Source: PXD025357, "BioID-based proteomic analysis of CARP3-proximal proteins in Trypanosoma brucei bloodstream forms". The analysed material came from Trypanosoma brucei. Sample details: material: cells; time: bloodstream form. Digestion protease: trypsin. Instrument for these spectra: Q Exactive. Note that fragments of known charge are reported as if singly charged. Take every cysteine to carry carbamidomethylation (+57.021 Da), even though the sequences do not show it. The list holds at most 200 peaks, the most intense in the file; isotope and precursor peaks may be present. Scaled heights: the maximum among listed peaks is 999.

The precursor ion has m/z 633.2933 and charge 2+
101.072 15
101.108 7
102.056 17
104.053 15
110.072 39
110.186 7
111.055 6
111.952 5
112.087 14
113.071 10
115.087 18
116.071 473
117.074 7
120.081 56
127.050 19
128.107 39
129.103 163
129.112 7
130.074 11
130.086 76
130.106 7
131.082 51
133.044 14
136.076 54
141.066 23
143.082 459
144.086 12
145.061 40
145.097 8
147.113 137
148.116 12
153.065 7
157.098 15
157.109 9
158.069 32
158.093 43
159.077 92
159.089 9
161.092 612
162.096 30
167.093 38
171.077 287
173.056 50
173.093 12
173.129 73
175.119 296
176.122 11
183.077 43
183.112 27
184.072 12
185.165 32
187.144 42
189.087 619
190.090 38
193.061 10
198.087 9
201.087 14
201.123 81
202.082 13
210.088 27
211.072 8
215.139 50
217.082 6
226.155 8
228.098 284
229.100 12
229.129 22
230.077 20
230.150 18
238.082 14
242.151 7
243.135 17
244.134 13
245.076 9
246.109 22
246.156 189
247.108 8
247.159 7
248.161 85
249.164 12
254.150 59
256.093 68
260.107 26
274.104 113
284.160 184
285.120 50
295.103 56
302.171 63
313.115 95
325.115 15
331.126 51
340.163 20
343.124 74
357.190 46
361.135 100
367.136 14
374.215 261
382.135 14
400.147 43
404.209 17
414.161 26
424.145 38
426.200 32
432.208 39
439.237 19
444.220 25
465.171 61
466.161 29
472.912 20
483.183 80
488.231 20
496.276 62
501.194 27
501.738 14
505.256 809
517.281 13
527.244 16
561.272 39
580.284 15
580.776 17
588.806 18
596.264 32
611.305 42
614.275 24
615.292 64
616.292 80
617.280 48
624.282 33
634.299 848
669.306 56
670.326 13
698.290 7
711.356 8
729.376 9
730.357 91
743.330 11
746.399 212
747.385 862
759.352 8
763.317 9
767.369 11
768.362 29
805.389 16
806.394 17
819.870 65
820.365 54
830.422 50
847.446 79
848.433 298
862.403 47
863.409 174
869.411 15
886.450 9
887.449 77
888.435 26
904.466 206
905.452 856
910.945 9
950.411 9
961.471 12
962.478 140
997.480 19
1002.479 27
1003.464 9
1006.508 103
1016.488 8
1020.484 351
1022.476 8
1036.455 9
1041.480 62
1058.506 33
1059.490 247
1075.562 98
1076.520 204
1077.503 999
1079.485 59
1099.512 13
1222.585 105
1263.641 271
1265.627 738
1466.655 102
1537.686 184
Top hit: STGDGTLQ(deam)MQAR
Reliability: 99%
Modified residues: deamidation on Q8 | Calculated monoisotopic mass: 1264.5718 Da | Bonds covered: 9 of 11 | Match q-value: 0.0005 | From protein: Acetyl-CoA carboxylase, putative (Tb08.10K10.720, Q57YR7) | Protein's organism: Trypanosoma brucei
Assignments: 175.119 (y1) | 246.156 (y2) | 374.215 (y3) | 505.256 (y4) | 747.385 (y6) | 848.433 (y7) | 905.452 (y8) | 1020.484 (y9) | 1077.503 (y10) | 189.087 (b2) | 246.109 (b3) | 361.135 (b4) | 157.109 (y1-H2O) | 158.093 (y1-NH3) | 229.129 (y2-NH3) | 357.190 (y3-NH3) | 488.231 (y4-NH3) | 730.357 (y6-NH3) | 830.422 (y7-H2O) | 887.449 (y8-H2O) | 888.435 (y8-NH3) | 444.220 (y8-H2O 2+) | 1002.479 (y9-H2O) | 501.738 (y9-H2O 2+) | 1059.490 (y10-H2O) | 580.776 (y11-H2O 2+) | 171.077 (b2-H2O) | 228.098 (b3-H2O) | 343.124 (b4-H2O) | 400.147 (b5-H2O) | 501.194 (b6-H2O) | 614.275 (b7-H2O) | 743.330 (b8-H2O) | 161.092 (a2) | 624.282 (p-H2O 2+) | 131.082 (internal TG-CO) | 141.066 (internal TG-H2O) | 145.061 (internal GD-CO) | 159.077 (internal TG) | 173.056 (internal GD) | 187.144 (internal TL-CO) | 215.139 (internal TL) | 230.077 (internal GDG) | 243.135 (internal LQ(deam)) | 256.093 (internal TGD-H2O) | 260.107 (internal MQ) | 274.104 (internal TGD) | 331.126 (internal TGDG) | 101.072 (imm(Q)) | 104.053 (imm(M)) | 112.087 (imm(R-NH3)) | 162.096 (a2 isotope) | 176.122 (y1 isotope) | 190.090 (b2 isotope) | 229.100 (b3-H2O isotope) | 247.159 (y2 isotope)